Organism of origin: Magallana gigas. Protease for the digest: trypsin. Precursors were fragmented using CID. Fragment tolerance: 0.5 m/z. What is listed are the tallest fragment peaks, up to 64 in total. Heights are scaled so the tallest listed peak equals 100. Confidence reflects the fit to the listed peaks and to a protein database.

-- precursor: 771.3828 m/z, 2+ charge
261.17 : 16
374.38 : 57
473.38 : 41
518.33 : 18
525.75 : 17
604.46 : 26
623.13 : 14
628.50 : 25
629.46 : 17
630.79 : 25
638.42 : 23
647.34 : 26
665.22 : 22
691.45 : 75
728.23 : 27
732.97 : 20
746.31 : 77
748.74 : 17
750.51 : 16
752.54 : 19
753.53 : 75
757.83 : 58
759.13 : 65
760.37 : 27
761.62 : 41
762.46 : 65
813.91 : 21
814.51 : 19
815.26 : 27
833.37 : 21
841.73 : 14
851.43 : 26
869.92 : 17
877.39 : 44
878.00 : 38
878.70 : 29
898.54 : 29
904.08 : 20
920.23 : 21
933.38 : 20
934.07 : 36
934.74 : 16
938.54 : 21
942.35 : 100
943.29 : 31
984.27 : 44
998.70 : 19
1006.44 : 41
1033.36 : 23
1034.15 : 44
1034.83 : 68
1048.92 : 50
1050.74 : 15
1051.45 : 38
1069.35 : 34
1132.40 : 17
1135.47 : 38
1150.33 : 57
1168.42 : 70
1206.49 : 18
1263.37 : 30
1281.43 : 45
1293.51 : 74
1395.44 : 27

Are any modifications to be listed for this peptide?
No, none.

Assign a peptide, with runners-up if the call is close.
TFSAEEVSSMVLNK
Reliability: 0.99

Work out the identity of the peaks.
261.17 y(2)+ | 473.38 y(4)+ | 638.42 y(12)-H2O++ | 647.34 y(12)++ | 665.22 b(6)+ | 691.45 y(6)+ | 762.46 parent-H2O++ | 833.37 b(8)-H2O+ | 851.43 b(8)+ | 877.39 y(8)+ | 920.23 b(9)-H2O+ | 1006.44 y(9)+ | 1069.35 b(10)+ | 1135.47 y(10)+ | 1168.42 b(11)+ | 1206.49 y(11)+ | 1281.43 b(12)+ | 1293.51 y(12)+ | 1395.44 b(13)+

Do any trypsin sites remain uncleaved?
Missed cleavages: none.

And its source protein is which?
71kDa heat shock connate protein (hsp70, Q9XZJ2), residues 115 to 128; it is shared, with other genes numbering 2.